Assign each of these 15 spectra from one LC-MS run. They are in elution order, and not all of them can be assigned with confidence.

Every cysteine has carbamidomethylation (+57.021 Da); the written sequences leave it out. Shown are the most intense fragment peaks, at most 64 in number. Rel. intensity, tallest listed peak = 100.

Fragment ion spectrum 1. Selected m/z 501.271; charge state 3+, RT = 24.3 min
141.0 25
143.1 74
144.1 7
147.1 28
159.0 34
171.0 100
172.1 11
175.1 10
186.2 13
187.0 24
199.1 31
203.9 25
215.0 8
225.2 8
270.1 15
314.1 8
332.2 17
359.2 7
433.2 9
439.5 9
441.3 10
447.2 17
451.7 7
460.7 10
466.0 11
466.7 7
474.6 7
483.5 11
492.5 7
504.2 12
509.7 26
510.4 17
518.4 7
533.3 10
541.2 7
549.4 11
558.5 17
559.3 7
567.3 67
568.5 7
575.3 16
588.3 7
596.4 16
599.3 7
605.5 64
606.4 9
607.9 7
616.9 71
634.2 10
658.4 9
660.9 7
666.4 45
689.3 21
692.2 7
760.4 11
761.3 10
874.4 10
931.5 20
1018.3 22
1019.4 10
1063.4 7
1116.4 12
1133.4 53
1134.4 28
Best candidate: AVVVNSGN[+0.9840]ANAATGKK
Chance of being right: 45%
Other contenders: AVVVN[+0.9840]SGNANAATGKK (40%); AVVVNSGNAN[+0.9840]AATGKK (5%)
Fragment ions under the best match: 171.0 b2 | 143.1 a2 | 616.9 y13++ | 567.3 y12++ | 605.5 b14-H2O++ | 1133.4 y12 | 666.4 y14++ | 147.1 y1 | 1134.4 y12 iso1 | 689.3 y7 | 332.2 y3 | 510.4 y11++ | 575.3 y6 | 270.1 b3 | 504.2 y5 | 1116.4 y12-NH3 | 760.4 y8 | 433.2 y4 | 314.1 y3-H2O or b7++ | 599.3 a7 | 466.7 y10++ | 607.9 y13-H2O++

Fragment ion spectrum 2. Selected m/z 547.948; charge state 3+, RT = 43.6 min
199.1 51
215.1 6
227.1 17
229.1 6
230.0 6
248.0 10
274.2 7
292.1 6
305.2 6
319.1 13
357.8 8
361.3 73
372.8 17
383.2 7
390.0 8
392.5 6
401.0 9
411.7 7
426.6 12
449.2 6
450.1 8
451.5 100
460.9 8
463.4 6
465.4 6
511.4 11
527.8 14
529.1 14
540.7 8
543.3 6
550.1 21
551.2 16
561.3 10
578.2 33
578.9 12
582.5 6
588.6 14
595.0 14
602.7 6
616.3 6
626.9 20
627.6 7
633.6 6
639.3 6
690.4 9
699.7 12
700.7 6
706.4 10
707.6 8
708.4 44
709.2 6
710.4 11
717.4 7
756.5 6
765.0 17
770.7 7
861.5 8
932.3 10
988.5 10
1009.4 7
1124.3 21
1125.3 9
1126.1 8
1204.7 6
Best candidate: ILYKN[+0.9840]GNQYPMATK
Chance of being right: 98%
Other contenders: none in contention
Fragment ions: 199.1 a2 | 708.4 y12++ | 1124.3 y10 | 626.9 y11++ | 765.0 y13++ | 227.1 b2 | 529.1 y5-H2O | 319.1 y3 | 710.4 y6 | 932.3 b8 | 248.0 y2 | 1125.3 y10 iso1 | 690.4 b6 | 450.1 y4 | 390.0 b3 | 1009.4 y9 | 274.2 y5++ | 230.0 y2-H2O | 616.3 b5-NH3

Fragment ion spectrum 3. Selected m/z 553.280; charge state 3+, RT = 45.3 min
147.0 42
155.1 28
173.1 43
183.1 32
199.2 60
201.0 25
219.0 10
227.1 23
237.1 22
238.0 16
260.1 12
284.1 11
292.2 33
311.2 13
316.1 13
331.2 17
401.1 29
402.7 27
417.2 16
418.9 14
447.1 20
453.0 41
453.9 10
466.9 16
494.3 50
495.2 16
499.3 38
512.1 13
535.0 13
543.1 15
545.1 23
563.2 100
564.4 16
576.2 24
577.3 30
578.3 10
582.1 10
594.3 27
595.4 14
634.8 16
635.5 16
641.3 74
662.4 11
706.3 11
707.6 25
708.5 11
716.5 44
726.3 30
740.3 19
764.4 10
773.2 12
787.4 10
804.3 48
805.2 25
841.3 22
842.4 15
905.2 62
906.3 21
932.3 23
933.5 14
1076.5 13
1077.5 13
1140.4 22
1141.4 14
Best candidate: ILYKN[+0.9840]GNQYPM[+15.9949]ATK
Chance of being right: 85%
Other contenders: ILYKNGN[+0.9840]QYPM[+15.9949]ATK (15%)
Fragment ions under the best match: 563.2 y5 | 199.2 a2 | 804.3 b7 | 716.5 y12++ | 147.0 y1 | 726.3 y6 | 402.7 b7++ | 805.2 b7 iso1 | 227.1 b2 | 1140.4 y10 | 466.9 b8++ | 564.4 y5 iso1 | 634.8 y11++ | 1141.4 y10 iso1 | 1077.5 b9-H2O | 662.4 a6 | 706.3 b12++

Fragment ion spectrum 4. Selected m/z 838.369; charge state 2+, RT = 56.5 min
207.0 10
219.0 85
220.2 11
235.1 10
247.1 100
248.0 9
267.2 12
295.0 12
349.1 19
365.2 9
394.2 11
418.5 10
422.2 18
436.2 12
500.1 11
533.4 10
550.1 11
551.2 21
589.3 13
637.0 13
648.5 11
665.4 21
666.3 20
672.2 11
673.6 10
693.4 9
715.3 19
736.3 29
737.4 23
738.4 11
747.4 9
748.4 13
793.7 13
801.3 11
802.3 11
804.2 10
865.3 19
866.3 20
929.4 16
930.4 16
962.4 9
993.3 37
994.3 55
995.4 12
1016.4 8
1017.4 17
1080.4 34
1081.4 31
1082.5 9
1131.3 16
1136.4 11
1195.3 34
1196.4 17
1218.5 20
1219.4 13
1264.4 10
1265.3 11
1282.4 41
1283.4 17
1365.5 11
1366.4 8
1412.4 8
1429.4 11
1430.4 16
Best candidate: VFFSNSGAEAN[+0.9840]EGAM[+15.9949]K
Chance of being right: 70%
Other contenders: VFFSN[+0.9840]SGAEANEGAM[+15.9949]K (25%)
Fragment ions under the best match: 247.1 b2 | 219.0 a2 | 994.3 y10 | 1282.4 y13 | 993.3 b10-NH3 | 1195.3 y12 | 1081.4 y11 | 665.4 b6-NH3 | 551.2 y5 | 866.3 y8 | 715.3 y14++ | 422.2 y4 | 1283.4 y13 iso1 | 1196.4 y12 iso1 | 995.4 y10 iso1 | 1365.5 b14-NH3 | 1429.4 y14 | 394.2 b3 | 1264.4 y13-H2O | 1082.5 y11 iso1 | 365.2 y3 | 1412.4 y14-NH3 | 1366.4 b14-NH3 iso1

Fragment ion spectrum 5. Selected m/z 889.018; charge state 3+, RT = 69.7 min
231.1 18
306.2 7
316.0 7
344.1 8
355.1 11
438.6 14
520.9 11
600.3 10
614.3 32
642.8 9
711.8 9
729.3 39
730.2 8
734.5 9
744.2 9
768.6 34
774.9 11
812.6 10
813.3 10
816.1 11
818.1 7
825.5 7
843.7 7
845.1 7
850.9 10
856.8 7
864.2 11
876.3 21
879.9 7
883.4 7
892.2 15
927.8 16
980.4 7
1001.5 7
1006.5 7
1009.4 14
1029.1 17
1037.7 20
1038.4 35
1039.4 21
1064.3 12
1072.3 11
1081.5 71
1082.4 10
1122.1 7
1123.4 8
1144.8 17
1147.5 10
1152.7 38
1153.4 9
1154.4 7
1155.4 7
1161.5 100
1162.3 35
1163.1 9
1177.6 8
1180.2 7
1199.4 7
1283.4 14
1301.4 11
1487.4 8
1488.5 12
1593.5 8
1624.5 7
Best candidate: DDICSGYETHGEFDYFN[+0.9840]GNHMR
Chance of being right: 98%
Other contenders: none in contention
Fragment ions: 1161.5 y19++ | 1081.5 y18++ | 729.3 y6 | 1038.4 y17++ | 614.3 y5 | 876.3 y7 | 1039.4 y8 | 231.1 b2 | 1029.1 y17-H2O++ | 927.8 y15++ | 438.6 y7++ | 1009.4 y16++ | 774.9 y19+++ | 1301.4 y10 | 813.3 y13++ | 850.9 y21+++ | 744.2 y12++ | 730.2 y6 iso1 | 344.1 b3 | 306.2 y2 | 316.0 a3 | 1624.5 y13

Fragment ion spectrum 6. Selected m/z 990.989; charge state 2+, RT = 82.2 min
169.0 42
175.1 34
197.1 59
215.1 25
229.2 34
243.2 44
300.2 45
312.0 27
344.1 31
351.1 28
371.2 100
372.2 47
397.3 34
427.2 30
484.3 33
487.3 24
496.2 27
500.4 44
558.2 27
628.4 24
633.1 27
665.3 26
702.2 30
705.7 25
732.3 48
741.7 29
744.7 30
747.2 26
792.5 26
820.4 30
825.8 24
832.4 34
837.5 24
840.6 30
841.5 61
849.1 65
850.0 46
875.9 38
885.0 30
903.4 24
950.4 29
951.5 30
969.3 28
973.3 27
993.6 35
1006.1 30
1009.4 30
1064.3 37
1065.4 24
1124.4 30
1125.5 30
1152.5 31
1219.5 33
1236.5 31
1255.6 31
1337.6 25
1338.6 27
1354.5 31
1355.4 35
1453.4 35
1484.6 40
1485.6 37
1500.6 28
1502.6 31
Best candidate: LDAPVFTQ[+0.9840]DNYTMLPVR
Chance of being right: 60%
Other contenders: LDAPVFTQDNYTMLPVR isolated at M+1 (15%); LDAPVFTQDN[+0.9840]YTMLPVR (5%)
Fragment ions under the best match: 371.2 y3 | 841.5 y14++ | 300.2 b3 | 993.6 y8 | 229.2 b2 | 175.1 y1 | 397.3 b4 | 484.3 y4 | 496.2 b5 | 1338.6 y11

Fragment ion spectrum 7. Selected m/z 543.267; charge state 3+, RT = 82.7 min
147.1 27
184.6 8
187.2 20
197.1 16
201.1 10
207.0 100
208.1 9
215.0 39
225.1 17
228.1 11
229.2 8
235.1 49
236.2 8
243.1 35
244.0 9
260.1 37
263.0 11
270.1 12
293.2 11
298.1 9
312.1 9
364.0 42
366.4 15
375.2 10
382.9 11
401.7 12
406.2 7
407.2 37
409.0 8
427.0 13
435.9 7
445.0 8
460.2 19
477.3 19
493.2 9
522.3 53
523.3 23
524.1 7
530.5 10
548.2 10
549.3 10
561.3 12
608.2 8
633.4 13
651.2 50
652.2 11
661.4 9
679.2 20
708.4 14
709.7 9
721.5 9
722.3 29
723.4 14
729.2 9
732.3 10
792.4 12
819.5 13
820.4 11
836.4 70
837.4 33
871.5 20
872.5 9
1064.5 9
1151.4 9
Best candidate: AYELSDINAEN[+0.9840]FIK
Chance of being right: 99%
Other contenders: none in contention
Fragment ions: 207.0 a2 | 836.4 y7 | 522.3 y4 | 651.2 y5 | 235.1 b2 | 364.0 b3 | 407.2 y3 | 260.1 y2 | 243.1 y2-NH3 | 837.4 y7 iso1 | 722.3 y6 | 147.1 y1 | 523.3 y4 iso1 | 679.2 b6 | 477.3 b4 | 723.4 y6 iso1 | 792.4 b7 | 652.2 y5 iso1 | 732.3 b13-H2O++ | 1064.5 y9 | 1151.4 y10

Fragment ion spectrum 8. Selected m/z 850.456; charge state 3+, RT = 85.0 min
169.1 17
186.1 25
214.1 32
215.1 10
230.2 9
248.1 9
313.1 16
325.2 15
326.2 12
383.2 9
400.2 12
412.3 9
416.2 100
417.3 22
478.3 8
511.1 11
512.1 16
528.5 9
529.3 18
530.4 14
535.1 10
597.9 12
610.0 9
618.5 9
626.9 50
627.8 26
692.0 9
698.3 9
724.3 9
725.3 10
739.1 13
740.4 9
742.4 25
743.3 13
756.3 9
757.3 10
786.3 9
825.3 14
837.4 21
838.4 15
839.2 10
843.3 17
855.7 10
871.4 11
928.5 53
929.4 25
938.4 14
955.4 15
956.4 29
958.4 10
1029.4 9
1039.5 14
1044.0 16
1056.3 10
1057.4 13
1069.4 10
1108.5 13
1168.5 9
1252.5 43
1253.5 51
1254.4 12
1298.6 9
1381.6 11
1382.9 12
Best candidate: NVVDAN[+0.9840]TAGIIVEPVQGEGGVIPATK
Chance of being right: 85%
Other contenders: N[+0.9840]VVDANTAGIIVEPVQGEGGVIPATK (5%)
Fragment ions under the best match: 416.2 y4 | 928.5 y10 | 626.9 y13++ | 1252.5 y13 | 214.1 b2 | 956.4 b10 | 742.4 y8 | 929.4 y10 iso1 | 186.1 a2 | 417.3 y4 iso1 | 529.3 y5 | 843.3 b9 | 313.1 b3 | 938.4 b10-H2O | 1039.5 y11-NH3 | 825.3 b9-H2O | 743.3 y8 iso1 | 400.2 a4 | 1381.6 y14 | 871.4 y9 | 1069.4 b11 | 786.3 b8 | 1168.5 y24++ or b12 | 248.1 y2 | 230.2 y2-H2O | 698.3 b7-NH3 or b14++

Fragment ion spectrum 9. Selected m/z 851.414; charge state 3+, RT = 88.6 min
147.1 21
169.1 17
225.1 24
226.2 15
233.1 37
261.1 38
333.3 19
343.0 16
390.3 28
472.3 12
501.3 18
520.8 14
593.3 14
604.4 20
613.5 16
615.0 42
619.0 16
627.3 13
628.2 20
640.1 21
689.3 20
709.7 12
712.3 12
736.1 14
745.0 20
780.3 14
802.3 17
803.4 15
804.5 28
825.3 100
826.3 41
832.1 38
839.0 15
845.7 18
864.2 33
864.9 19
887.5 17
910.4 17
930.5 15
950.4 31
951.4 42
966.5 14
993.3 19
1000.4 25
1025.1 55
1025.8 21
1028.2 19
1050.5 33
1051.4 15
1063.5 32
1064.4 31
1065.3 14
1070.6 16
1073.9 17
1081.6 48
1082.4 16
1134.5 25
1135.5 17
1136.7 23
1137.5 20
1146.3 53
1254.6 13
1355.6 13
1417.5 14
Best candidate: SHAGFDPLPAGFGYAIM[+15.9949]N[+0.9840]DIQSVK
Chance of being right: 60%
Other contenders: SHAGFDPLPAGFGYAIM[+15.9949]NDIQSVK isolated at M+1 (25%); SHAGFDPLPAGFGYAIM[+15.9949]NDIQ[+0.9840]SVK (5%)
Fragment ions under the best match: 825.3 b8 | 951.4 y8 | 826.3 b8 iso1 | 1050.5 b11 | 864.2 y16++ | 1064.4 y9 | 804.5 y7 | 225.1 b2 | 147.1 y1 | 689.3 y6 | 628.2 b13++ | 745.0 b15++ | 333.3 y3 | 993.3 b10 | 845.7 p-H2O+++ | 1135.5 y10 | 619.0 b13-H2O++ | 1051.4 b11 iso1 | 780.3 y14++ | 1065.3 y9 iso1 | 1417.5 b14 | 1355.6 y12 | 1254.6 b13 | 712.3 b7 | 709.7 b14++

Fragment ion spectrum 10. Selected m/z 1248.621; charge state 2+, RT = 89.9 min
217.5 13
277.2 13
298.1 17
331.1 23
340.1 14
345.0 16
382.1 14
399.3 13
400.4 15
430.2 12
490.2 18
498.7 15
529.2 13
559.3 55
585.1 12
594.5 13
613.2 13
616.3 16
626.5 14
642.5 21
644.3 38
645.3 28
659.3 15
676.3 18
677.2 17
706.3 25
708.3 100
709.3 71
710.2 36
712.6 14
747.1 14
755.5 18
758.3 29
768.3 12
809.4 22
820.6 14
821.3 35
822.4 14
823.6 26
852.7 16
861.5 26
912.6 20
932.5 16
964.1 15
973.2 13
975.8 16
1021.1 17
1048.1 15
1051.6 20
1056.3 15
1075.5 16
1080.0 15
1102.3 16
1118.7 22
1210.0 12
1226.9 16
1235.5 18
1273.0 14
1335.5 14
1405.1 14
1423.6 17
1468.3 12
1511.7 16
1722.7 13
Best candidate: FEGGVSVVLDASTNGIQLPM[+15.9949]ETSK isolated at M+1
Chance of being right: 45%
Other contenders: FEGGVSVVLDASTN[+0.9840]GIQLPM[+15.9949]ETSK (15%)
Fragment ions under the best match: 708.3 y6 | 559.3 b6-H2O | 821.3 y7 | 490.2 b5 | 676.3 b7 | 1056.3 b11-H2O | 822.4 y7 iso1 | 747.1 y14++ or a8 | 277.2 b2

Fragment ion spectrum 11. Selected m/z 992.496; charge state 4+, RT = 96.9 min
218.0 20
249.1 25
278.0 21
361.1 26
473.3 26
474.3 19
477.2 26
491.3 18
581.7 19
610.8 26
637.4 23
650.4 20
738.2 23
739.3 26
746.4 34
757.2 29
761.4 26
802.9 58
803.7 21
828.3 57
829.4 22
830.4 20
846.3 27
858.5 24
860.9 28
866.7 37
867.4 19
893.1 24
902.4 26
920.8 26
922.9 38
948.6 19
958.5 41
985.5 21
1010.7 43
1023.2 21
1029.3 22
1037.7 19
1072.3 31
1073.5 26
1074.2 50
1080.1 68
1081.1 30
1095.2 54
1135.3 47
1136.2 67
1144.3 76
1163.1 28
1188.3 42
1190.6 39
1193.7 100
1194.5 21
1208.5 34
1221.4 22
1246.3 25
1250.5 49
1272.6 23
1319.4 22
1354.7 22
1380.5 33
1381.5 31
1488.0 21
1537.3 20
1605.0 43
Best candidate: VSYAINMVAN[+0.9840]GSPYIVQNQALKPFATDDGYTYLSVR
Chance of being right: 75%
Other contenders: VSYAIN[+0.9840]MVANGSPYIVQNQALKPFATDDGYTYLSVR (5%)
Fragment ions under the best match: 1193.7 y21++ | 1144.3 y20++ | 1080.1 y19++ | 802.9 y14++ | 1250.5 y22++ | 1605.0 y14 | 1188.3 y10 | 958.5 y8 | 1190.6 b12-H2O | 1208.5 b12 | 1380.5 y24++ | 761.4 b7-H2O | 361.1 y3 | 920.8 y24+++ | 738.2 y6 | 637.4 y5 | 1272.6 y11-NH3 | 1023.2 y18++

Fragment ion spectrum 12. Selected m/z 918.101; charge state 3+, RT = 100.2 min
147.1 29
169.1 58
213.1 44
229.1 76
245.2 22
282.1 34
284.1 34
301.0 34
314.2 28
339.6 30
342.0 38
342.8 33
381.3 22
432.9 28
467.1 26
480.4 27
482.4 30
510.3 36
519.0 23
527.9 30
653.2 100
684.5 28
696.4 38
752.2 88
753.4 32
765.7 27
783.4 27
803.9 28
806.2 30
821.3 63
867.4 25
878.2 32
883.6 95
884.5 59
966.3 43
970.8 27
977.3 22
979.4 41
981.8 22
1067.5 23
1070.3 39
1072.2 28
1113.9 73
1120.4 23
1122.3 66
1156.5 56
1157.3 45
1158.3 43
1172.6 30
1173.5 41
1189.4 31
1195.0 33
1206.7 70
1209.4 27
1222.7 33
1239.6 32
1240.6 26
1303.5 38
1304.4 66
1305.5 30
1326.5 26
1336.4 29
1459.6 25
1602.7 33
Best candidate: IDIPAPDVNTN[+0.9840]GQIM[+15.9949]SWMVDEYVK
Chance of being right: 70%
Other contenders: IDIPAPDVNTNGQ[+0.9840]IM[+15.9949]SWMVDEYVK (15%); IDIPAPDVN[+0.9840]TNGQIM[+15.9949]SWMVDEYVK (10%)
Fragment ions under the best match: 653.2 y5 | 883.6 y7 | 752.2 y6 | 229.1 b2 | 1122.3 y19++ | 821.3 b8 | 884.5 y7 iso1 | 1156.5 y9 | 1157.3 y9 iso1 | 966.3 y16++ | 342.0 b3 | 1303.5 y10 | 510.3 b5 | 753.4 y6 iso1 | 1172.6 b21++ | 147.1 y1 | 1336.4 b13 | 314.2 a3 | 519.0 b10++

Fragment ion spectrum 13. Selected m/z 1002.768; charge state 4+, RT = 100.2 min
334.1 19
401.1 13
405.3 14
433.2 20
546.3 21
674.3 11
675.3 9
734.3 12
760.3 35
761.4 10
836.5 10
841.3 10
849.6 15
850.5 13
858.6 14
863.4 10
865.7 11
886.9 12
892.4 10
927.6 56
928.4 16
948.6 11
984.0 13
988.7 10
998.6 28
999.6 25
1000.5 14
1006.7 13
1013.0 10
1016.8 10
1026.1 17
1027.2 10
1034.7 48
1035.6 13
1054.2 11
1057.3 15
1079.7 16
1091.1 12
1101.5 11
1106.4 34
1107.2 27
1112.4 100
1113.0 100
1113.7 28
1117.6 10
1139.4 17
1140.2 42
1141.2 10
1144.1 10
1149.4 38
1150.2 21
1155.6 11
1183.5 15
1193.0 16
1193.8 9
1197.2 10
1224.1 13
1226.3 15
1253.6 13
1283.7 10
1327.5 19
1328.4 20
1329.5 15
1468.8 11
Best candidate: FADVLQPGN[+0.9840]HGTTYGGNPIATNTAAAALTAIIENKLPER
Chance of being right: 25%
Other contenders: FADVLQPGNHGTTYGGN[+0.9840]PIATNTAAAALTAIIENKLPER (25%); FADVLQ[+0.9840]PGNHGTTYGGNPIATNTAAAALTAIIENKLPER (10%); FADVLQPGNHGTTYGGNPIATNTAAAALTAIIEN[+0.9840]KLPER (10%)
Fragment ions under the best match: 1112.4 y33+++ | 1034.7 y20++ | 760.3 y22+++ | 1106.4 y33-H2O+++ | 998.6 y8 | 546.3 b5 | 433.2 b4 | 334.1 b3 | 1057.3 b21++ | 1006.7 b20++ | 1253.6 y25++ | 401.1 y3 | 1091.1 y21++ | 674.3 b6 | 948.6 y18++ | 1197.2 y23++ | 1283.7 y11

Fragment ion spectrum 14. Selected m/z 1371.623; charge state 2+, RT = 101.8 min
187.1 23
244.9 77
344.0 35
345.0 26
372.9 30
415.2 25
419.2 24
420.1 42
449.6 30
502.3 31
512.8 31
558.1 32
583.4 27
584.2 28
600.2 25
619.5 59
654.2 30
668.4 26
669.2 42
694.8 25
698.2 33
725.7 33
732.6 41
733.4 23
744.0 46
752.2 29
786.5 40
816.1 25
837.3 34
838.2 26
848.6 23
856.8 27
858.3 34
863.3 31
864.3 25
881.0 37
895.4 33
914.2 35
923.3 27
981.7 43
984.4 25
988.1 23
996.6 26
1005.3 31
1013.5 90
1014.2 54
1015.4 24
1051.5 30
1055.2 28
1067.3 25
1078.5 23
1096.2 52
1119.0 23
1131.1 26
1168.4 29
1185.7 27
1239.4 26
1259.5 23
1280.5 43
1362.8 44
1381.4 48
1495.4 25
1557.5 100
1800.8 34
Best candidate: EDVVSADPEGWALNM[+15.9949]DTYIGNGPFK isolated at M+1
Chance of being right: 45%
Other contenders: EDVVSADPEGWALN[+0.9840]M[+15.9949]DTYIGNGPFK (40%)
Fragment ions under the best match: 1013.5 y18++ | 244.9 b2 | 619.5 y6 | 732.6 y7 | 344.0 b3 | 698.2 b7-H2O | 895.4 y8 | 1168.4 b11-NH3 | 1185.7 b11 | 996.6 y9 | 415.2 a4

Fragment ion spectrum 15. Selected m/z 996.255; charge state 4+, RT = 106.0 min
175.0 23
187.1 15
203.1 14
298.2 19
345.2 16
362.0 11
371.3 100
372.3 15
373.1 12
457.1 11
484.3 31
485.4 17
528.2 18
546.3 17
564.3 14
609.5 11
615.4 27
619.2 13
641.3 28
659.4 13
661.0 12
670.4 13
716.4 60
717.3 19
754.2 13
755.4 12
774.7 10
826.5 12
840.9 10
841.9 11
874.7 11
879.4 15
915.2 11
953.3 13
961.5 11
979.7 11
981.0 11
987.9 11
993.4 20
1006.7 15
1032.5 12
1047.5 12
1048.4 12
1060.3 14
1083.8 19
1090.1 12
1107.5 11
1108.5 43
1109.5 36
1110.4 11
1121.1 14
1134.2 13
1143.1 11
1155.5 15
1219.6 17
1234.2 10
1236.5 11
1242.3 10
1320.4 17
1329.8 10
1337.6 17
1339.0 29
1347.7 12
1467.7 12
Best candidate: TTIFTLGSADYTVEGVAM[+15.9949]KLDAPVFTQDNYTMLPVR isolated at M+1
Chance of being right: 90%
Other contenders: none in contention
Fragment ions: 371.3 y3 | 716.4 y6 | 1108.5 y9 | 1109.5 y9 iso1 | 484.3 y4 | 615.4 y5 | 175.0 y1 | 993.4 y8 | 298.2 b3-H2O | 717.3 y6 iso1 | 1337.6 y11 | 879.4 y7 | 372.3 y3 iso1 | 564.3 b5 | 203.1 b2 | 659.4 b6-H2O | 1467.7 y12-NH3 | 1236.5 y10 | 840.9 y14++

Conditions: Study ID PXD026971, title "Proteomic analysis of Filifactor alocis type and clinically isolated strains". Sample species: Filifactor alocis. The study compares the whole proteomes of a Filifactor alocis reference strain and nine clinical oral isolates by label-free quantification, in triplicate cultures per strain. Strains carrying the RTX toxin gene ftxA are compared with strains lacking it. Sample conditions: material: cells; medium: fastidious anaerobe agar; time: 3 days; extract: tryptic digest (PreOmics iST). The proteins were cleaved with trypsin. Fragmentation was carried out by HCD, with Orbitrap Fusion as the instrument. The fragment scans are low resolution (about ±0.5 m/z).